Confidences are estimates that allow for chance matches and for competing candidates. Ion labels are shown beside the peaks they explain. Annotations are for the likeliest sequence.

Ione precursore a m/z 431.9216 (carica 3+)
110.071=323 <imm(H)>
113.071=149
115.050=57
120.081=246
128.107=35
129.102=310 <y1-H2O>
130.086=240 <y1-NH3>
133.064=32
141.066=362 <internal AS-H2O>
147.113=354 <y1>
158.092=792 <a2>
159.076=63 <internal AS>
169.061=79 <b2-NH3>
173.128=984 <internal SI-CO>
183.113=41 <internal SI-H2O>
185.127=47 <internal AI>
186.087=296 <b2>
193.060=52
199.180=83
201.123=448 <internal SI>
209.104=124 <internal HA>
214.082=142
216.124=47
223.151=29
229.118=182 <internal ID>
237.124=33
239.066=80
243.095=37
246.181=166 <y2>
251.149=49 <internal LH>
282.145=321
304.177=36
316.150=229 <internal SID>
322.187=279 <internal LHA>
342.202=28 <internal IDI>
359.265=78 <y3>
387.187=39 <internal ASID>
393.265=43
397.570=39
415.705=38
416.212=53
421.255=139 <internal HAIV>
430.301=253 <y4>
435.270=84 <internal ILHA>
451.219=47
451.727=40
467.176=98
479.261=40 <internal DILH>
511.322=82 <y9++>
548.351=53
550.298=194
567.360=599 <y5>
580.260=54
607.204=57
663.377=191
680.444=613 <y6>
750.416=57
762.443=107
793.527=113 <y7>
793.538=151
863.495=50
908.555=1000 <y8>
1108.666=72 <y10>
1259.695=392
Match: NASIDILHAIVK
Confidence in the match: 99%
Also possible: none
Elemental formula: C58H100N16O17; Mass error: -1.7 ppm; Share of listed intensity explained: 74%; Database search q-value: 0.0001; From protein: 26S proteasome non-ATPase regulatory subunit 11A (psmd11a, F6P3G4); Location: 20-31; Species: Danio rerio

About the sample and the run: Sample origin: Danio rerio. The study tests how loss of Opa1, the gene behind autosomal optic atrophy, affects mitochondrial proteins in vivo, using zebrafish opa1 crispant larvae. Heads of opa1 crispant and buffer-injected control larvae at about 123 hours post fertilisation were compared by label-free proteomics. The sample: material: larval heads. The peptides come from proteins digested with trypsin. Which instrument? Q Exactive. Multiply charged fragments may be listed at their singly charged m/z, since the data were charge-deconvoluted.